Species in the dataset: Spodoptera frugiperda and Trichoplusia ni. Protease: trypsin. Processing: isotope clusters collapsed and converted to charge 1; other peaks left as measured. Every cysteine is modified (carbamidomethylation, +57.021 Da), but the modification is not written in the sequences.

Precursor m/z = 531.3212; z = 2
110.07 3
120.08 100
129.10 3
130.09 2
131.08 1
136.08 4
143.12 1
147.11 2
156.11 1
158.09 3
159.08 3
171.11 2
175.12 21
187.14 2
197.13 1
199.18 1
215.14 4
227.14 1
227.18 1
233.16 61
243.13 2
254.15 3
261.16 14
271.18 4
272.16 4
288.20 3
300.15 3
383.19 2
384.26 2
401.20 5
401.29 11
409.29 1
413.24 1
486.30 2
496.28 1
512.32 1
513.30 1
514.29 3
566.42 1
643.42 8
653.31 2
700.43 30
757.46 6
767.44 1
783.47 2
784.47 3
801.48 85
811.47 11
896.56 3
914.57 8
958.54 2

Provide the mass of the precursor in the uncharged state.
1060.628 Da [(m/z − 1.00728) × 2].

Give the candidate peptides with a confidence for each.
1. FLTGLELLR [0.99]

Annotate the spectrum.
[(175.12, "y1"), (288.20, "y2"), (401.29, "y3"), (643.42, "y5"), (700.43, "y6"), (801.48, "y7"), (914.57, "y8"), (261.16, "b2"), (158.09, "y1-NH3"), (271.18, "y2-NH3"), (384.26, "y3-NH3"), (512.32, "y4-H2O"), (513.30, "y4-NH3"), (783.47, "y7-H2O"), (896.56, "y8-H2O"), (233.16, "a2"), (131.08, "internal-TG-CO"), (143.12, "internal-GL-CO"), (159.08, "internal-TG"), (171.11, "internal-GL"), (187.14, "internal-LT-CO"), (197.13, "internal-LT-H2O"), (199.18, "internal-LL-CO"), (215.14, "internal-LT"), (227.18, "internal-LL"), (243.13, "internal-LE"), (254.15, "internal-LTG-H2O"), (272.16, "internal-LTG"), (300.15, "internal-GLE"), (401.20, "internal-TGLE"), (413.24, "internal-GLEL"), (120.08, "imm(F)")]

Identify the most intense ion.
m/z 120.08: imm(F), the immonium ion of phenylalanine.

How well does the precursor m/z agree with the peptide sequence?
Error in ppm: -0.2 (calculated m/z 531.3213).

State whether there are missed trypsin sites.
None.